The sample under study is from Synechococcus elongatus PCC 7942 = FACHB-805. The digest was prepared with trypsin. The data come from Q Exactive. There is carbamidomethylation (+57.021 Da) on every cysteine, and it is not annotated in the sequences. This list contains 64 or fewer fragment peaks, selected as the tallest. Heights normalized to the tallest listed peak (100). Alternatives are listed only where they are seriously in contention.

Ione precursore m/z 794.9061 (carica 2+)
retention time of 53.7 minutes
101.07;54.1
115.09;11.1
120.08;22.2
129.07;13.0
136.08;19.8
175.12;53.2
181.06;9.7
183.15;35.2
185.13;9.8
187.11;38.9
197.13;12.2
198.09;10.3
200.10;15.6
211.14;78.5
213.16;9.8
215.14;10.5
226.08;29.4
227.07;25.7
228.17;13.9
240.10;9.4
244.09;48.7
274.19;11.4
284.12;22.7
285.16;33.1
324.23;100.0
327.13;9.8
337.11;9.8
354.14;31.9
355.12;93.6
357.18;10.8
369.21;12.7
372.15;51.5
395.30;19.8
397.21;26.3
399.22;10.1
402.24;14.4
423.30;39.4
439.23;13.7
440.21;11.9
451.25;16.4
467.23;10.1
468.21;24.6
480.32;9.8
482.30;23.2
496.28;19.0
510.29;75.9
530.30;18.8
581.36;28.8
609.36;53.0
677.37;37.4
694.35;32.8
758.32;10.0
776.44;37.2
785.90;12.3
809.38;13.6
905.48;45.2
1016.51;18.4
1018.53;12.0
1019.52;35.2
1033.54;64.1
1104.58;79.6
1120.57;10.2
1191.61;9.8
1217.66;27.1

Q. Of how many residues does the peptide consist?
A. Residues: 13.

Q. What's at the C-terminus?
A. The residue is arginine (R).

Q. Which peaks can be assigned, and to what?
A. 101.07 = a1; 120.08 = imm F; 175.12 = y1; 185.13 = int LA; 200.10 = int AQ; 226.08 = b2-H2O; 227.07 = b2-NH3; 244.09 = b2; 274.19 = y2; 354.14 = b3-H2O; 355.12 = b3-NH3; 357.18 = int DQL; 372.15 = b3; 402.24 = y3; 467.23 = b4-H2O; 468.21 = b4-NH3; 530.30 = y4; 677.37 = y5; 776.44 = y6; 785.90 = parent-H2O++; 905.48 = y7; 1016.51 = y8-NH3; 1033.54 = y8; 1104.58 = y9; 1217.66 = y10

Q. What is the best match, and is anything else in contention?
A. QDQLAQEVFQQVR
Match probability: 99%
Other candidates: -

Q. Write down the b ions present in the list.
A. b2 and b3.